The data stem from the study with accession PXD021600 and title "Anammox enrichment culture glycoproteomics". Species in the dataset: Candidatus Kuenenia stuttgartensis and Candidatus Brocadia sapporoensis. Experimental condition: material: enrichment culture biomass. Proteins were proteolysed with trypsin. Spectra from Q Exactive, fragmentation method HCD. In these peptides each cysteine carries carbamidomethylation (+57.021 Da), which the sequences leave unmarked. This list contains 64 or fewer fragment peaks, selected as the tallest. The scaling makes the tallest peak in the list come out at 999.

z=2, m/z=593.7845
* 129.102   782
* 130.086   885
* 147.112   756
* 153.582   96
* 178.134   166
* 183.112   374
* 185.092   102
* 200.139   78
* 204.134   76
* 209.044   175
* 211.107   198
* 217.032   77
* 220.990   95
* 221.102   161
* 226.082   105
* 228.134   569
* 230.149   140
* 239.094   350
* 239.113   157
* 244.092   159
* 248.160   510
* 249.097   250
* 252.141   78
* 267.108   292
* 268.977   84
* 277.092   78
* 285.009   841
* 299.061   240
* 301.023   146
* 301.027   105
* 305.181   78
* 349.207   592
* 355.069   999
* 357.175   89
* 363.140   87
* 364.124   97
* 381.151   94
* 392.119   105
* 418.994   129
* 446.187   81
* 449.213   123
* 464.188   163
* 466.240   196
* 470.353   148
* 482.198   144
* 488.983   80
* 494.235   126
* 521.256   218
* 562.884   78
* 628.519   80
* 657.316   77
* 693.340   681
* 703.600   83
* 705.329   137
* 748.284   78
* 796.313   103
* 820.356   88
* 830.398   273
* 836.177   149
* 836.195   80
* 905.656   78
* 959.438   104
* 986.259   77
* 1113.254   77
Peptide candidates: {"LNEHTAGDTTK": "firm"}
Mods: none; Theoretical neutral mass: 1185.5626 Da; Error: -6.8 ppm; Matched intensity: 50%; Backbone bonds with an ion: 7 of 10; Peptide ends: one end was not made by the enzyme; Stretches of unproven order: L1-N2, T5-A6, G7-D8
Marked peaks:
129.102: y1-H2O
130.086: y1-NH3
147.112: y1
200.139: a2
211.107: b2-NH3
228.134: b2
230.149: y2-H2O
244.092: int AGD
248.160: y2
349.207: y3
357.175: b3
363.140: int NEH-H2O
381.151: int NEH
466.240: a4
482.198: int NEHT
494.235: b4
521.256: y5
693.340: y7
705.329: b7-H2O
820.356: b8-H2O
830.398: y8
959.438: y9